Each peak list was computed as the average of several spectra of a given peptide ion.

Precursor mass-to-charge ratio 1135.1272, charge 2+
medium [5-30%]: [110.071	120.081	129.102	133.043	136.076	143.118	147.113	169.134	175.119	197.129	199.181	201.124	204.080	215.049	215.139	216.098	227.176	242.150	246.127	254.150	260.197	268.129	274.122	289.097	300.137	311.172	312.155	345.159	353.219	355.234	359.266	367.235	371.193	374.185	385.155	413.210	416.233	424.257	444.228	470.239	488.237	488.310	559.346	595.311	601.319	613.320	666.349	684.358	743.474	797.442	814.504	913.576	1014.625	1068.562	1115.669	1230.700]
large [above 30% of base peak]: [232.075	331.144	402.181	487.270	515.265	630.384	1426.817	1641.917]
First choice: AC(+57.02)IGIITNPVN(+0.98)TTVAIAAEVLK
Estimated confidence: 0.99
Modifications: carbamidomethylation on C2 and deamidation on N11
Chemical formula: C100H173N25O32S
Protein: Malate dehydrogenase (mdh, P61889)
Organism: Escherichia coli
Stretches of unproven order: A1-C2, T7-N8, P9-V10
Matched peaks:
  232.075 b2
  402.181 b4
  1426.817 y14
  515.265 b5
  487.270 a5
  331.144 internal C(+57.02)IG
  630.384 y6
  1641.917 y16
  311.172 internal NPV
  345.159 b3
  1230.700 y12
  814.504 y8
  204.080 a2
  147.113 y1
  1115.669 y11
  312.155 internal PVN(+0.98)
  559.346 y5
  133.043 imm(C(cam))
  260.197 y2
  197.129 internal PV
  169.134 internal PV-CO
  413.210 internal PVN(+0.98)T
  444.228 internal C(+57.02)IGI
  246.127 internal C(+57.02)I-CO
  371.193 internal AAEV
  129.102 y1-H2O
  374.185 a4
  613.320 internal PVN(+0.98)TTV
  743.474 y7
  355.234 internal VAIA
  274.122 internal C(+57.02)I
  199.181 internal II-CO
  215.139 internal IT
  216.098 internal TN
  359.266 y3
  227.176 internal II
  1014.625 y10
  488.310 y4
  201.124 internal TV
  913.576 y9

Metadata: The biological material was derived from Escherichia coli. Dissociation method: HCD.